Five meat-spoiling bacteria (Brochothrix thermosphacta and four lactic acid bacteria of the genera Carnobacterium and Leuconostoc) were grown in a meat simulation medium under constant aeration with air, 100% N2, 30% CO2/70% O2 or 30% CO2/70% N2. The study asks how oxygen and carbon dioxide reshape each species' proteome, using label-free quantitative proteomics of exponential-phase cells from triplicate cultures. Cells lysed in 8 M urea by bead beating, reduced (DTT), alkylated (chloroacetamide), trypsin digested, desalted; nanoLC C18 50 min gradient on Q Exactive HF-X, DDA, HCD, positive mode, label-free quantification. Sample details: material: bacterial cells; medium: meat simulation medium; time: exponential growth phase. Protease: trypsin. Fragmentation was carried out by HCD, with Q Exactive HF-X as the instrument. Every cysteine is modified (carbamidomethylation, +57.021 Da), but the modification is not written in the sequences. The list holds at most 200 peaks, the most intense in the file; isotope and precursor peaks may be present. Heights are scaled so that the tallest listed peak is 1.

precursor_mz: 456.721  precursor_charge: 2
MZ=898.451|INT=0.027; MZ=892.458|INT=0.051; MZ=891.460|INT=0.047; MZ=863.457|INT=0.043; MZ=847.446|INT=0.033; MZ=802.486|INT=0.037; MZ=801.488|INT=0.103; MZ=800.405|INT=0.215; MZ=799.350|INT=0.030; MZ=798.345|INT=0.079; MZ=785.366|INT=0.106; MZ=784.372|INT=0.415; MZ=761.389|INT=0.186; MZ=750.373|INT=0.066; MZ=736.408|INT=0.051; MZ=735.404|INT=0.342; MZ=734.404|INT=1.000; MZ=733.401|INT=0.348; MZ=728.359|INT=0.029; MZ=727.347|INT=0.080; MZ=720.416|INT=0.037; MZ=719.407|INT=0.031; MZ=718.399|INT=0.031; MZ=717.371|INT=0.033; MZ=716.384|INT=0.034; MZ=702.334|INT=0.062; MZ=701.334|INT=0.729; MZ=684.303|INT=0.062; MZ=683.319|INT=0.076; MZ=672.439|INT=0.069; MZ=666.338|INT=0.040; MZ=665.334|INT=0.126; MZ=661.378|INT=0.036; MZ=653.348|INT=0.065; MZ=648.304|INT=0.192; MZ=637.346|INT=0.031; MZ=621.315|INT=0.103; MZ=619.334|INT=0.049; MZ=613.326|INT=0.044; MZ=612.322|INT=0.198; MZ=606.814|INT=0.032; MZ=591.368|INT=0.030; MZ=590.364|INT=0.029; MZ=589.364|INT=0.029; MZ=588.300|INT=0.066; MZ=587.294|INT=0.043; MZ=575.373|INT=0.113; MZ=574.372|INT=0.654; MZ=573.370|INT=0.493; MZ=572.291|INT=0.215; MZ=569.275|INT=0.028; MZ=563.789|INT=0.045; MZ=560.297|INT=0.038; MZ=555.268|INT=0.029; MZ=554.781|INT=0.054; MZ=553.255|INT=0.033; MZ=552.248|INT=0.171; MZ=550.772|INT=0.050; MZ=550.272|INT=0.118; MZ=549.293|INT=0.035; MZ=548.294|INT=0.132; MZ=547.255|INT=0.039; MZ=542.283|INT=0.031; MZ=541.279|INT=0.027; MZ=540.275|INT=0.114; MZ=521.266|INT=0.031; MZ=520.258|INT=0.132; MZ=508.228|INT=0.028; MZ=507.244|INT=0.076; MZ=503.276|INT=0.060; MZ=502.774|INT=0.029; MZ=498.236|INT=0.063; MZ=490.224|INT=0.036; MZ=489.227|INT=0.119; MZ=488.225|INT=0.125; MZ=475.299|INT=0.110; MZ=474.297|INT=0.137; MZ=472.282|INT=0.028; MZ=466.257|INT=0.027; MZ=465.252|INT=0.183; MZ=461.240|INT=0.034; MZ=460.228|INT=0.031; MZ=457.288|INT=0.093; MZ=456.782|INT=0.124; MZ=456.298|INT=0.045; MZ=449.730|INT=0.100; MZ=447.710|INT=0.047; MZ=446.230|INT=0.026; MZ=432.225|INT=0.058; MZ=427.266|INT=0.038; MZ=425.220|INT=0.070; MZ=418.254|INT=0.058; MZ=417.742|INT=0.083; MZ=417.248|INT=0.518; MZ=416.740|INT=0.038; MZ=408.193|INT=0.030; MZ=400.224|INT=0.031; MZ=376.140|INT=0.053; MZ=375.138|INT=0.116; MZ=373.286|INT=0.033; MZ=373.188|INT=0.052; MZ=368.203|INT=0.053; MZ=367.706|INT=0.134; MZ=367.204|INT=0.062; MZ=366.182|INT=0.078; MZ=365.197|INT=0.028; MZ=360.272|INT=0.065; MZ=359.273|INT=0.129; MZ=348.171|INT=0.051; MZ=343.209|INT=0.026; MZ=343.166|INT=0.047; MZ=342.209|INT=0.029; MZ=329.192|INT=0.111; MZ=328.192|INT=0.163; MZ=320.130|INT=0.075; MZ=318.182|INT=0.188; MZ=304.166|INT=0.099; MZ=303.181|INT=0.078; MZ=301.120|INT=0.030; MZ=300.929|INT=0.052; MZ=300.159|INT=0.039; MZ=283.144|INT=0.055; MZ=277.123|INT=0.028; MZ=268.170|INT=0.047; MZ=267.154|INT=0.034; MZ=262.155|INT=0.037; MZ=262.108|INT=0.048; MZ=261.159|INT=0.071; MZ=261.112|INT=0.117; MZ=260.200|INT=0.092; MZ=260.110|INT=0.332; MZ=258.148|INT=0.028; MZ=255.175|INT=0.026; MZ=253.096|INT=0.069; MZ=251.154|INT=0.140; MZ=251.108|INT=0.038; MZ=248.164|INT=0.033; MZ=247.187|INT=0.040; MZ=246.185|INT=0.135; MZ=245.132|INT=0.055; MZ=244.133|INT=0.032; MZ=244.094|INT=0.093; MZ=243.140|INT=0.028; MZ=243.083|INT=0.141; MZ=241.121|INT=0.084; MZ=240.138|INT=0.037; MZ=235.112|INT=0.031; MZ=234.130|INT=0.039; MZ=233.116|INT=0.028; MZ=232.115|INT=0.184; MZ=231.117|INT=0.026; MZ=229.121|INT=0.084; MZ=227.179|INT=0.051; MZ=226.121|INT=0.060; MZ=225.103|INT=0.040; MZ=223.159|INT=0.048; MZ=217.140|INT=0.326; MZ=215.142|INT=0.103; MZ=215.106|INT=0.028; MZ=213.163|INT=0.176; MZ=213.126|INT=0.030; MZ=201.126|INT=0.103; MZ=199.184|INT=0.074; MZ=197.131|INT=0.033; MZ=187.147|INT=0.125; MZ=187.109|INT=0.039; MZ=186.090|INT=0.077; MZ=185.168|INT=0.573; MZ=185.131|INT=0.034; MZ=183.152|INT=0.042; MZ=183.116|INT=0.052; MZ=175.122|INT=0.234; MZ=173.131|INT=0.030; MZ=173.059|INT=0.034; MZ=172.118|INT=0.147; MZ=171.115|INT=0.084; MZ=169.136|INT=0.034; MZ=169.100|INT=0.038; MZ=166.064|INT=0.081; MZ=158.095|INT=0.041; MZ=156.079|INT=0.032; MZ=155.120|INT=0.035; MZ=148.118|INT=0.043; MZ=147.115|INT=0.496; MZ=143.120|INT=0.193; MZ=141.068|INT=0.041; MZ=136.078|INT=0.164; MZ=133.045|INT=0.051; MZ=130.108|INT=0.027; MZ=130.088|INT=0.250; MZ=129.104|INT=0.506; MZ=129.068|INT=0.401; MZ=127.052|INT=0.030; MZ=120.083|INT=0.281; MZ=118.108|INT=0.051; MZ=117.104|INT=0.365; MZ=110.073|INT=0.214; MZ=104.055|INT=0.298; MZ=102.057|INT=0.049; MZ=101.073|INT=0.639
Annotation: 147.115 y1, 261.159 y2, 318.182 y3, 465.252 y4, 612.322 y5, 727.347 y6, 784.372 y7, 129.068 b2, 186.090 b3, 301.120 b4, 129.104 y1-H2O, 130.088 y1-NH3, 244.133 y2-NH3, 101.073 a2, 158.095 a3, 447.710 precursor-H2O++, 120.083 imm(F), 130.108 y1-H2O isotope, 148.118 y1 isotope, 466.257 y4 isotope, 613.326 y5 isotope
Best hit: GAGDFFGNK [99%]
Modified residues: none; Elemental formula: C41H57N11O13; Calculated mass: 911.4137 Da; Share of listed intensity explained: 19%; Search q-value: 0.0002; Neutral mass: 911.427 Da
Probable co-eluting peptide: MILNHLTDEQR [z=3] - 175.122 y1, 303.181 y2, 432.225 y3, 547.255 y4, 648.304 y5, 761.389 y6, 898.451 y7